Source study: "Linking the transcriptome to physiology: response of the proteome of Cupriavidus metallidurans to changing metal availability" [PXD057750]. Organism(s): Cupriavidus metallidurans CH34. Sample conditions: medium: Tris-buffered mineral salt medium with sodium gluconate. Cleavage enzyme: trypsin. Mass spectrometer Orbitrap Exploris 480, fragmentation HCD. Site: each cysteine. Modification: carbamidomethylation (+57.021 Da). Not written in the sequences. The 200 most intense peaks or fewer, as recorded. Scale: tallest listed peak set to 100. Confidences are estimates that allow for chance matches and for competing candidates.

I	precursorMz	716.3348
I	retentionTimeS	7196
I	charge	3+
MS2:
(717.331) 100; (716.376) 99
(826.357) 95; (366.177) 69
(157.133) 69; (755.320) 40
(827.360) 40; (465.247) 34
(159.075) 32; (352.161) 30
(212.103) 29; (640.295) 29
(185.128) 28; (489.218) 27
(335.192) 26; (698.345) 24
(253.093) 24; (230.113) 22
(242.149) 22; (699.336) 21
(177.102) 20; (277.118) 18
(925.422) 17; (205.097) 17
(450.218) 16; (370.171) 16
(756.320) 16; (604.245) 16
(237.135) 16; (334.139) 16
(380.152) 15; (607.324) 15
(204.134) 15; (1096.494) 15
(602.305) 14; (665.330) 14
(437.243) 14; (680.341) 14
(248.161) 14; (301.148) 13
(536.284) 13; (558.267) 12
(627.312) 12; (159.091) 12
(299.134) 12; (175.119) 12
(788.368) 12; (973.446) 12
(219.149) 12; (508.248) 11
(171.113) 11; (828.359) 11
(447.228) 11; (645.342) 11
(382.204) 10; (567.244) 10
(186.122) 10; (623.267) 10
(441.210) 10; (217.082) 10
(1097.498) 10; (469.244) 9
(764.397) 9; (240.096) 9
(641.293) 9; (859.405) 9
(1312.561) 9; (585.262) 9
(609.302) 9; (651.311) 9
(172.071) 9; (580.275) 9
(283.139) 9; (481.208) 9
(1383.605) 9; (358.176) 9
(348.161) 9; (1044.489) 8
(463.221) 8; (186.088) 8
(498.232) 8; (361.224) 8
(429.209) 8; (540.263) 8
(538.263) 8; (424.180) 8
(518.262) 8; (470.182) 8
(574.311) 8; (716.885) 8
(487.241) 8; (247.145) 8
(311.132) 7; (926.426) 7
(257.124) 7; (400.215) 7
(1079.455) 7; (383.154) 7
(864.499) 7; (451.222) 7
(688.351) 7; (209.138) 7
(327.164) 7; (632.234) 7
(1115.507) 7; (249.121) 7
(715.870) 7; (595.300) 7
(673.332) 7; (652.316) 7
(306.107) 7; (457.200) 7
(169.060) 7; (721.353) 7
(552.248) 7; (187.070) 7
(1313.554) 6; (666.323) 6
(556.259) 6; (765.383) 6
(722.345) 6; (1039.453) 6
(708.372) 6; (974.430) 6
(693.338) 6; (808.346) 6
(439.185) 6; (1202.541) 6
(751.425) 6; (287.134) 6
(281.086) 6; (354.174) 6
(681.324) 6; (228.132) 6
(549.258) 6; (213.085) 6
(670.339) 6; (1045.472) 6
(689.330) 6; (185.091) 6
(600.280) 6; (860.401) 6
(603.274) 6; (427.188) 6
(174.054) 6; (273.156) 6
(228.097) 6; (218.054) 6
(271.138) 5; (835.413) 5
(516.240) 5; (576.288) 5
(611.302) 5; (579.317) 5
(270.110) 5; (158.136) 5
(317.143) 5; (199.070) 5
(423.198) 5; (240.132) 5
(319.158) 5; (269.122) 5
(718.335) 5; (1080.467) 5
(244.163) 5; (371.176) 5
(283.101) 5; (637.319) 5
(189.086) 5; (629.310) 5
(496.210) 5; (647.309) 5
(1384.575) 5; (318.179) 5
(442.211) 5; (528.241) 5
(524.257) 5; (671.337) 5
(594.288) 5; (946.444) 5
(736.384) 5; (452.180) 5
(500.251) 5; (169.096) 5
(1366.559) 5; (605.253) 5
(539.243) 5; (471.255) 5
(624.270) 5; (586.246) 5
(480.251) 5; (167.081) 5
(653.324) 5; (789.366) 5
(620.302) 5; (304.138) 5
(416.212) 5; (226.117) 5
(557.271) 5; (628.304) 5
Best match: ALGFEFVASEGNVADW[Trp->Kynurenin]DSTK
Conf.: probable
Modifications: oxidation to kynurenine on W16
Molecular formula: C95H139N23O34
Explained intensity: 28%
Cleavages seen: 15 of 19
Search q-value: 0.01
Protein: Acetoacetyl-CoA reductase (phaB, Q1LNN5)
Location: 50-69
Species: Cupriavidus metallidurans
Neutral mass: 2145.983 Da
Order taken from the database: A1-L2, F4-E5, S9-E10, T19-K20
Annotated peaks: 248.161 is y2, 335.192 is y3, 450.218 is y4, 640.295 is y5, 755.320 is y6, 826.357 is y7, 925.422 is y8, 463.221 is y8^2, 1039.453 is y9, 1096.494 is y10, 1312.561 is y12, 1383.605 is y13, 185.128 is b2, 242.149 is b3, 518.262 is b5, 665.330 is b6, 764.397 is b7, 623.267 is y5-17, 808.346 is y7-18, 1079.455 is y10-17, 1366.559 is y13-17, 500.251 is b5-18, 647.309 is b6-18, 157.133 is a2, 271.138 is internal GNV, 318.179 is internal LGF, 334.139 is internal GFE, 481.208 is internal GFEF, 159.091 is immonium W, 158.136 is a2 M+1, 451.222 is y4 M+1, 624.270 is y5-17 M+1, 641.293 is y5 M+1, 756.320 is y6 M+1, 827.360 is y7 M+1, 828.359 is y7 M+2, 926.426 is y8 M+1, 1080.467 is y10-17 M+1, 1097.498 is y10 M+1, 1313.554 is y12 M+1